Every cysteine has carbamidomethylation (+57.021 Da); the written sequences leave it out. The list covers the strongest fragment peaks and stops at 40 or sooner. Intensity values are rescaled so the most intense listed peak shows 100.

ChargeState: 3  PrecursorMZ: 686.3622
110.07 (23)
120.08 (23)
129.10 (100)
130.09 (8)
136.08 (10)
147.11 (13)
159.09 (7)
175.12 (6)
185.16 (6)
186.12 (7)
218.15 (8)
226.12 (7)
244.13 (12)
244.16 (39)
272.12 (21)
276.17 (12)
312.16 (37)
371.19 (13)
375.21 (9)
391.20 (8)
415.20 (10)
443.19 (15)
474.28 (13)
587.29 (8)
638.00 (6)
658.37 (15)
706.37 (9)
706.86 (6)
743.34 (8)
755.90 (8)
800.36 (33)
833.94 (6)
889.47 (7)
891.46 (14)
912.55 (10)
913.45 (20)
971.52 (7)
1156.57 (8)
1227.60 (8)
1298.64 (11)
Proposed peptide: FKDGVVLAADKLGSYGSMAK
Chance of being right: 99%
Theoretical neutral mass: 2056.0663 Da; Backbone bonds with an ion: 12 of 19; Precursor neutral mass: 2056.065 Da; Residues the ladder does not order: F1-K2, G4-V5, D10-K11, S14-M18
Peak annotations:
* 147.11 = y1 +K
* 218.15 = y2 +A
* 743.34 = y7
* 800.36 = y8 +G
* 913.45 = y9 +L
* 1156.57 = y11 +DK
* 1227.60 = y12 +A
* 1298.64 = y13 +A
* 706.37 = y14++ +L
* 755.90 = y15++ +V
* 833.94 = y17++ +GV
* 891.46 = y18++ +D
* 276.17 = b2 +FK
* 391.20 = b3 +D
* 129.10 = y1-H2O
* 130.09 = y1-NH3
* 272.12 = int DGV
* 371.19 = int DGVV
* 120.08 = immonium F
* 136.08 = immonium Y

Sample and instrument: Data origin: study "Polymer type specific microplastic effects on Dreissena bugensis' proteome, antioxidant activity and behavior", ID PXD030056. Sampled organism(s): Dreissena rostriformis bugensis. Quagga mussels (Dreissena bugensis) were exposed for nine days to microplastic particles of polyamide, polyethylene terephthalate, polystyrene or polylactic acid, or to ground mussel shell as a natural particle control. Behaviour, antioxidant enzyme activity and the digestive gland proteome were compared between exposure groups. The protease used was trypsin. Measurements were performed with Q Exactive HF-X as the instrument.